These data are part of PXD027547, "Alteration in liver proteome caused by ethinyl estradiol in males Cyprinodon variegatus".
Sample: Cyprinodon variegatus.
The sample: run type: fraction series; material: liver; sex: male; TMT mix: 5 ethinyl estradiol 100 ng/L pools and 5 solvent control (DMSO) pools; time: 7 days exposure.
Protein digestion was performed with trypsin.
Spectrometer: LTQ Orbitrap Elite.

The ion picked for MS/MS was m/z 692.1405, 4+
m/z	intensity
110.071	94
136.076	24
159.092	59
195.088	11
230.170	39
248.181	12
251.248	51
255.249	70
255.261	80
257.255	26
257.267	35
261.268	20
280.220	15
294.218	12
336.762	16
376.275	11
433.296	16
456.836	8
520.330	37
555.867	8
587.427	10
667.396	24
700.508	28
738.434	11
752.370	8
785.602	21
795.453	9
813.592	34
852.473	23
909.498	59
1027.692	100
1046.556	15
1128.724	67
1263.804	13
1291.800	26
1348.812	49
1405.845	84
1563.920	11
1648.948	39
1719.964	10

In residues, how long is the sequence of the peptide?
Length: 21 residues.

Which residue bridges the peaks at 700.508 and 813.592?
They sit 113.084 apart, and that matches leucine or isoleucine (L/I) (residue mass 113.084).

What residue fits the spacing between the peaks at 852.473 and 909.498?
That is a gap of 57.025, so it matches glycine (G) (residue mass 57.021).

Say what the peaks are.
376.275 = y1 | 433.296 = y2 | 520.330 = y3 | 667.396 = y4 | 738.434 = y5 | 795.453 = y6 | 852.473 = y7 | 909.498 = y8 | 1046.556 = y9 | 587.427 = b1 | 294.218 = b1^2+ | 700.508 = b2 | 813.592 = b3 | 456.836 = b4^2+ | 1027.692 = b5 | 1291.800 = b7 | 1348.812 = b8 | 1405.845 = b9 | 1648.948 = b11 | 1719.964 = b12 | 555.867 = b6-H2O^2+ | 785.602 = a3 | 1263.804 = a7 | 195.088 = internal HG | 110.071 = imm H | 136.076 = imm Y | 159.092 = imm W | 230.170 = tag ion

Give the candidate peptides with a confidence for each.
(+229.16)-K(+229.16)IIVDTYGGWGAHGGGAFSGK(+229.16), probability 99%

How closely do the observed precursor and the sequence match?
m/z (calc) = 692.1390; error = +2.2 ppm.

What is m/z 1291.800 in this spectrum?
For m/z 1291.800, the assignment is b7: the first 7 residues (KIIVDTY), charge 1+.